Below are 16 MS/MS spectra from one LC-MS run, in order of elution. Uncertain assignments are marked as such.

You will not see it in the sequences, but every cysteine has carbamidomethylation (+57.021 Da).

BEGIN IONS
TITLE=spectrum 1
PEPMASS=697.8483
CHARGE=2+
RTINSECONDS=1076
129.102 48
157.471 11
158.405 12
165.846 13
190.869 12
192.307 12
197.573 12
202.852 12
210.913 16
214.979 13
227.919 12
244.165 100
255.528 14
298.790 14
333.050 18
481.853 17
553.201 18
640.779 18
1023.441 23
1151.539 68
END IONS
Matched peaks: 244.165 -> y2, 1151.539 -> b10, 129.102 -> y1-H2O
What it could be:
- KVEIEHQDGDPK | 0.60

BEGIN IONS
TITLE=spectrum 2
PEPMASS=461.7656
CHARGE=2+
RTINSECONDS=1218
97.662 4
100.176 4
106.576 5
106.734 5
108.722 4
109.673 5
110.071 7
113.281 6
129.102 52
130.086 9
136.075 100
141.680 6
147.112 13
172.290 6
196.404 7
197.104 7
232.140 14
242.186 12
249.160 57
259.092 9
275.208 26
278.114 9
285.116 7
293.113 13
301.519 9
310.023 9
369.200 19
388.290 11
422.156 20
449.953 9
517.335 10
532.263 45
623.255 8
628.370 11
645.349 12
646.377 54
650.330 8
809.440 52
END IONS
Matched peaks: 147.112 -> y1, 275.208 -> y2, 388.290 -> y3, 517.335 -> y4, 646.377 -> y5, 809.440 -> y6, 129.102 -> y1-H2O, 130.086 -> y1-NH3, 628.370 -> y5-H2O, 249.160 -> a2, 242.186 -> int IK, 259.092 -> int EE, 293.113 -> int YE, 422.156 -> int YEE, 136.075 -> imm Y
What it could be:
- LYEEIKK | 0.98
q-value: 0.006 | Protein match: Peptidase S41 (Fjoh_3843, A5FD68) | Order not fixed by the main ion series: none
Probably mixed in: GGYLYHGR [z=2] - 232.140 -> y2, 278.114 -> b3, 369.200 -> y3, 532.263 -> y4, 645.349 -> y5

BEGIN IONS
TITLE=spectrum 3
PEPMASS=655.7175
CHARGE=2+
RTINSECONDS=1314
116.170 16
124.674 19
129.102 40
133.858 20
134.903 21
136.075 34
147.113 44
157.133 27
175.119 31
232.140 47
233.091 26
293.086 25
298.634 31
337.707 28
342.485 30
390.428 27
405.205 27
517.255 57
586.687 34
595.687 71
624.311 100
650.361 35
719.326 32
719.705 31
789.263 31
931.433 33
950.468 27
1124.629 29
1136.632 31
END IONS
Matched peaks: no assignments
What it could be: unknown

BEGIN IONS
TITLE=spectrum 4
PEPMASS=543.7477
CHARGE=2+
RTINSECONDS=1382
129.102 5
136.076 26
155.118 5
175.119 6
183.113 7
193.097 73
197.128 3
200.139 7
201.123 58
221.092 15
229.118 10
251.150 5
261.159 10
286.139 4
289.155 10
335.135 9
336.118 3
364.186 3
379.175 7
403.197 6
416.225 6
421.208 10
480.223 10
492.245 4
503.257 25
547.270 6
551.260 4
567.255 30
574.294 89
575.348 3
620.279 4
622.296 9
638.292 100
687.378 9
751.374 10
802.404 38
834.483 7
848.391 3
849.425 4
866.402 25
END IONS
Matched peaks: no assignments
What it could be: unassigned
A peptide near this m/z would explain some peaks: GYNIASTGM[Oxidation]R [z=2] - 175.119 -> y1, 221.092 -> b2, 335.135 -> b3, 379.175 -> y3, 480.223 -> y4, 567.255 -> y5, 638.292 -> y6, 751.374 -> y7

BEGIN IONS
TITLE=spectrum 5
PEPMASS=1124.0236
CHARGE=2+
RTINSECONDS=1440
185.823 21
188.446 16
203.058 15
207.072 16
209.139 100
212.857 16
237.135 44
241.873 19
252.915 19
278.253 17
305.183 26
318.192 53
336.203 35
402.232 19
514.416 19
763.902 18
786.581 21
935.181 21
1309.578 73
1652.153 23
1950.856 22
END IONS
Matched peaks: no assignments
What it could be: unknown

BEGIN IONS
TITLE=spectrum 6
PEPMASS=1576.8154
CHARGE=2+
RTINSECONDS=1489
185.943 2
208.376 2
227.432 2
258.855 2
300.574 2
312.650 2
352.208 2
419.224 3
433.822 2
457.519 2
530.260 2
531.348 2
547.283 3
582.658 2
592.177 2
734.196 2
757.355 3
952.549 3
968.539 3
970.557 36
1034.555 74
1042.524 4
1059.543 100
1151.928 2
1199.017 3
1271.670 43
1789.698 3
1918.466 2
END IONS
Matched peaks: no assignments
What it could be: not identified

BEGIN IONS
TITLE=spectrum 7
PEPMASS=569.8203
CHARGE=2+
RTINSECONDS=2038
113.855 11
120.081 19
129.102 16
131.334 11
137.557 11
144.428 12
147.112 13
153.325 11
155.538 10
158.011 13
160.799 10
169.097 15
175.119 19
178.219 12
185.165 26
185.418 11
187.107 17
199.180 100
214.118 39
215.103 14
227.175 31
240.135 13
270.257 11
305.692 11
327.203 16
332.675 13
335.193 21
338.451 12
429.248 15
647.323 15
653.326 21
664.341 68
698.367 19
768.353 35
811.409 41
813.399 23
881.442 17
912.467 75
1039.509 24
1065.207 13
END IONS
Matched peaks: 147.112 -> y1, 335.193 -> y3, 698.367 -> y6, 813.399 -> y7, 912.467 -> y8, 227.175 -> b2, 129.102 -> y1-H2O, 199.180 -> a2
What it could be:
- LLVDSYISTK | 0.85
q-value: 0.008 | Protein match: Tetratricopeptide TPR_2 repeat protein (Fjoh_2246, A5FHQ3) | Order not fixed by the main ion series: S5-I7, S8-T9

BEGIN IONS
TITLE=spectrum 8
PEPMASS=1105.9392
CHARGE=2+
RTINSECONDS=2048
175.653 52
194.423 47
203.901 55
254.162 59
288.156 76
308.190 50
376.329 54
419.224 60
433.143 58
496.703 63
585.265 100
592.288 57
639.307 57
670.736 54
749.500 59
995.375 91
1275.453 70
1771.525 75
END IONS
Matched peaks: no assignments
What it could be: unidentified

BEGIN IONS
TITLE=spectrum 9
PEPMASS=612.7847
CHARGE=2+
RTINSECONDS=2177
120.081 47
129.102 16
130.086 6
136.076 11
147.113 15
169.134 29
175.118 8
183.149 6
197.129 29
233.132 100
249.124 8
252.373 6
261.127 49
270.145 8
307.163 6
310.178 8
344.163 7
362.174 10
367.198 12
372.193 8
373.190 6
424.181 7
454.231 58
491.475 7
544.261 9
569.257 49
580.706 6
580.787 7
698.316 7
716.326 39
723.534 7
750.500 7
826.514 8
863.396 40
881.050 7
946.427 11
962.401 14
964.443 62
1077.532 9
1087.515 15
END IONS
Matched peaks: no assignments
What it could be: unknown

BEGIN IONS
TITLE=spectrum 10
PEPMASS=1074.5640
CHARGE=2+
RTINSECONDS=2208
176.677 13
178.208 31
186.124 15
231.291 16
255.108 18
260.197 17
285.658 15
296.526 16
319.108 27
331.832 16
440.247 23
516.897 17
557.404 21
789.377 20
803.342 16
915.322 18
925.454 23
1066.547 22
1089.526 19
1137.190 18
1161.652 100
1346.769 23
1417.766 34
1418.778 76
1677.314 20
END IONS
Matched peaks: 260.197 -> y2, 557.404 -> y5, 1161.652 -> y11, 1346.769 -> y13
What it could be:
- ETASNLDAGKPFSASDIALIK | 0.60

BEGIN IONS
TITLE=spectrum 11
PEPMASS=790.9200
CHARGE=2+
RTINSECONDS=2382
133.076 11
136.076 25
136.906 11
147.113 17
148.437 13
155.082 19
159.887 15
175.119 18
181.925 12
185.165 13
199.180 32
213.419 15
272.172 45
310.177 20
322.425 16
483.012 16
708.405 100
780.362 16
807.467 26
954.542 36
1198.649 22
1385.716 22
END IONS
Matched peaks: no assignments
What it could be: no peptide assigned

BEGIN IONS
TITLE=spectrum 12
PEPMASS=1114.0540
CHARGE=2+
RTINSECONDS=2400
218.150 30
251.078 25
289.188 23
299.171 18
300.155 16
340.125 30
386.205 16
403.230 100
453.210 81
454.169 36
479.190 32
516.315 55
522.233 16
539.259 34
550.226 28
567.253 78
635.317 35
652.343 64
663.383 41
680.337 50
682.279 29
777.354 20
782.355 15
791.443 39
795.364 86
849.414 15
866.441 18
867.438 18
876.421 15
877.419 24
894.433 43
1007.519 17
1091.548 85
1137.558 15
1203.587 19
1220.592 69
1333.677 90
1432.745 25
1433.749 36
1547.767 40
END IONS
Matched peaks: no assignments
What it could be: unassigned

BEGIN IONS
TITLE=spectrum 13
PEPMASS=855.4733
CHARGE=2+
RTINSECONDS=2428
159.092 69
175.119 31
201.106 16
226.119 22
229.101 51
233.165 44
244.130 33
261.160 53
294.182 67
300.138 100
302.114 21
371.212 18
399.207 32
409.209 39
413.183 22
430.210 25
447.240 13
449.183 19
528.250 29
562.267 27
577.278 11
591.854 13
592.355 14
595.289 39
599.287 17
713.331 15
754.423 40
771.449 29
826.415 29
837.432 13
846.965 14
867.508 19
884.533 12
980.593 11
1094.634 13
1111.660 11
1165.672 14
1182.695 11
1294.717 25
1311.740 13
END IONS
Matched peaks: no assignments
What it could be: none found

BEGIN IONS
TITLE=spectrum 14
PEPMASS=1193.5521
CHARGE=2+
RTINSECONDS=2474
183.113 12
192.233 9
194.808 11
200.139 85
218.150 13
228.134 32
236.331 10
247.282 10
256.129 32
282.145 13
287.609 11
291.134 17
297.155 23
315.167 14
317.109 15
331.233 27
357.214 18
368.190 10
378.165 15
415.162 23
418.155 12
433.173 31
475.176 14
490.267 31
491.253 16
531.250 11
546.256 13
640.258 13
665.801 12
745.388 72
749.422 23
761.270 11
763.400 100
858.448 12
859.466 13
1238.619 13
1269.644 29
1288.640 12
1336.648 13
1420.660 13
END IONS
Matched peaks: no assignments
What it could be: unidentified

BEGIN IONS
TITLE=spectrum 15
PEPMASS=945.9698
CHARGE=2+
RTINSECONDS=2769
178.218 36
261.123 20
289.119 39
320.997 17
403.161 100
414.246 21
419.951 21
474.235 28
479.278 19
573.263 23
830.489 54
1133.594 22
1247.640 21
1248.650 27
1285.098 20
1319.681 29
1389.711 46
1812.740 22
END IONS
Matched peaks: no assignments
What it could be: no reliable match

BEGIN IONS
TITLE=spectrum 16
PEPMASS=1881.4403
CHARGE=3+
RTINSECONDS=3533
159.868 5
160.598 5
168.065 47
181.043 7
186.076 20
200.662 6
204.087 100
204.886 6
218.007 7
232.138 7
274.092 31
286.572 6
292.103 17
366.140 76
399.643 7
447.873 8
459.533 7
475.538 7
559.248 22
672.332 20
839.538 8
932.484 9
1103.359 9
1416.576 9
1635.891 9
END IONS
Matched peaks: no assignments
What it could be: none found

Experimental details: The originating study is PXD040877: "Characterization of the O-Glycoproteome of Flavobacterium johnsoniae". The sample was sourced from Flavobacterium johnsoniae UW101. Sample conditions: strain: UW101; extract: SDS-PAGE gel bands, trypsin digest. Protease: trypsin. Run on Orbitrap Fusion Lumos.